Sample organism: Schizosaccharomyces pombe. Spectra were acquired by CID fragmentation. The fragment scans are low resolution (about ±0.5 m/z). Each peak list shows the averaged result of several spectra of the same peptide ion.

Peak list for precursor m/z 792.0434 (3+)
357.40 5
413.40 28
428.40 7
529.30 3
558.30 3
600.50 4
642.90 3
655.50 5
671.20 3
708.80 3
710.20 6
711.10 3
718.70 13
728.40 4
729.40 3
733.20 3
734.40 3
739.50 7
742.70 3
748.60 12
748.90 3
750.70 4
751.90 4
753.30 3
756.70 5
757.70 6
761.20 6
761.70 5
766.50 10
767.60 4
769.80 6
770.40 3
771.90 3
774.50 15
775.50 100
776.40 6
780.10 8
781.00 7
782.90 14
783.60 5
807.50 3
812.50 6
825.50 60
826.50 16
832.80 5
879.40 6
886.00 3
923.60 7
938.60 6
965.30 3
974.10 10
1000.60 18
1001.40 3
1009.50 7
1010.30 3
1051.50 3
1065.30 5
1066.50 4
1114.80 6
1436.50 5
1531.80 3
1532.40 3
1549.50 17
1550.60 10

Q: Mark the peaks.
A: 357.40: y3 +PLK, 428.40: y4 +A, 529.30: y5 +T, 600.50: y6 +A, 728.40: y7 +Q, 825.50: y8 +P, 413.40: y8 2+, 938.60: y9 +I, 655.50: y12 2+ +NEQ, 748.60: y14 2+ +GE, 812.50: y15 2+ +Q, 886.00: y16 2+ +F, 879.40: b8, 1065.30: b10 +GE, 1436.50: b13 +NEQ, 718.70: b13 2+, 1549.50: b14 +I, 775.50: b14 2+, 923.60: b17 2+ +PQA, 974.10: b18 2+ +T, 1009.50: b19 2+ +A, 807.50: y8-H2O, 766.50: b14-H2O 2+, 1000.60: b19-H2O 2+, 729.40: y7 iso1, 826.50: y8 iso1, 1066.50: b10 iso1, 1550.60: b14 iso1

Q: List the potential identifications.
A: EGSDTNFQGENEQIPQATAPLK, 99%

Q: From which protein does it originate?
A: Sad1-interacting factor 1 (sif1, O74843), residues 130 to 151.

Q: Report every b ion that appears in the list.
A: b8, b10, b13, b14, b17, b18 and b19.